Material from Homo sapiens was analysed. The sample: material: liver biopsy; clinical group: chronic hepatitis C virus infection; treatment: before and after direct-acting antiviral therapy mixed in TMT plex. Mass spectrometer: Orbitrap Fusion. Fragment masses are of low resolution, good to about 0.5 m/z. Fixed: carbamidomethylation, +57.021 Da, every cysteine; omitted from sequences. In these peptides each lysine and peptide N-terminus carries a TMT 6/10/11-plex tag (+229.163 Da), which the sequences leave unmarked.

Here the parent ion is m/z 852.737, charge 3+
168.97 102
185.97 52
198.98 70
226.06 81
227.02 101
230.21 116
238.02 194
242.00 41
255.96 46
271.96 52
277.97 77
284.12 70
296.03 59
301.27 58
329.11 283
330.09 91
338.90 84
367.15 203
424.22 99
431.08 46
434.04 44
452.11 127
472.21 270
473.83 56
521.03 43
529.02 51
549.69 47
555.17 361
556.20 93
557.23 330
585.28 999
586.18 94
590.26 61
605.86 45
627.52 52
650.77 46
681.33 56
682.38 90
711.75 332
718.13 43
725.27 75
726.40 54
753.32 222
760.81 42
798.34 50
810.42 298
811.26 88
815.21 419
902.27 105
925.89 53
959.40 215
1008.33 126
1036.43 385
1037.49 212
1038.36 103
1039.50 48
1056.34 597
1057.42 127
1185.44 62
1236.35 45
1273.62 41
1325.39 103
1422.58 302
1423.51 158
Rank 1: ANGLPAGPEPAS(ph)EPGSPYPEGPR, confident, 99%
Mods: phosphorylation on S12
Monoisotopic mass: 2555.1896 Da
Matched intensity: 66%
Organism: Homo sapiens
Measured neutral mass: 2555.189 Da
Residues the ladder does not order: N2-G3, P8-E9, P10-S12, P19-E20, P22-R23
Explained peaks: 271.96 (y2); 329.11 (y3); 555.17 (y5); 277.97 (y5 2+); 718.13 (y6); 815.21 (y7); 452.11 (y8 2+); 959.40 (y9); 1056.34 (y10); 1185.44 (y11); 760.81 (y14 2+); 301.27 (b1); 472.21 (b3); 585.28 (b4); 682.38 (b5); 753.32 (b6); 810.42 (b7); 1036.43 (b9); 798.34 (y7-NH3); 1422.58 (y14-H3PO4); 1273.62 (b12-H3PO4); 557.23 (a4); 902.27 (y8 or y17 2+); 556.20 (y5 M+1); 586.18 (b4 M+1); 811.26 (b7 M+1); 1037.49 (b9 M+1); 1057.42 (y10 M+1)